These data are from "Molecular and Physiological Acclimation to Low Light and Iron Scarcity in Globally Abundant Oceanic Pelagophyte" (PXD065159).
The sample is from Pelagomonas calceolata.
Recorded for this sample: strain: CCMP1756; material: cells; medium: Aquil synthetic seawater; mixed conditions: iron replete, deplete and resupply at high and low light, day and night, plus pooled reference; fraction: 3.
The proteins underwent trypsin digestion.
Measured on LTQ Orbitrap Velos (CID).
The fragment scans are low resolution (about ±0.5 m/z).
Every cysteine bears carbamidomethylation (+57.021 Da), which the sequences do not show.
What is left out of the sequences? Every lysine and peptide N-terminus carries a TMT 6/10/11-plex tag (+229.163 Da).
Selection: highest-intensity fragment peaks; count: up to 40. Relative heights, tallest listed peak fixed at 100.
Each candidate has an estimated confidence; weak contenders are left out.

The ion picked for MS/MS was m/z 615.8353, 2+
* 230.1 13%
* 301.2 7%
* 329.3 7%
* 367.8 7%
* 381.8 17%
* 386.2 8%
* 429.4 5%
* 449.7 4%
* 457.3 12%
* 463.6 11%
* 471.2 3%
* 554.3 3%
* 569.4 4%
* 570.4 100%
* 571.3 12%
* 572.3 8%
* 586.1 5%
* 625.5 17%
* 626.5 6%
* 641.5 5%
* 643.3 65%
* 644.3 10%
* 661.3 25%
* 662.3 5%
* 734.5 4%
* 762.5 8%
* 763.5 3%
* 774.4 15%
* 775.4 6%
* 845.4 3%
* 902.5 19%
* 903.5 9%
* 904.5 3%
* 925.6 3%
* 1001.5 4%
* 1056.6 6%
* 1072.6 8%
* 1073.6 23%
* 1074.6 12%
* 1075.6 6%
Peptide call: VGAPAHYMR 99%
PTMs: only the fixed ones; Molecular formula: C52[13C]4H88N15[15N]O13S; Share of listed intensity explained: 34%; Cleavages seen: 8 of 8; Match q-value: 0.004; Taxon: Pelagomonas calceolata
Peak labels:
774.4	y6
845.4	y7 +A
902.5	y8 +G
329.3	b1 +V
386.2	b2 +G
457.3	b3 +A
554.3	b4 +P
625.5	b5 +A
762.5	b6 +H
381.8	b6^2+
925.6	b7 +Y
463.6	b7^2+
1056.6	b8 +M
301.2	a1
429.4	a3
734.5	a6
626.5	b5 isotope
763.5	b6 isotope
775.4	y6 isotope
903.5	y8 isotope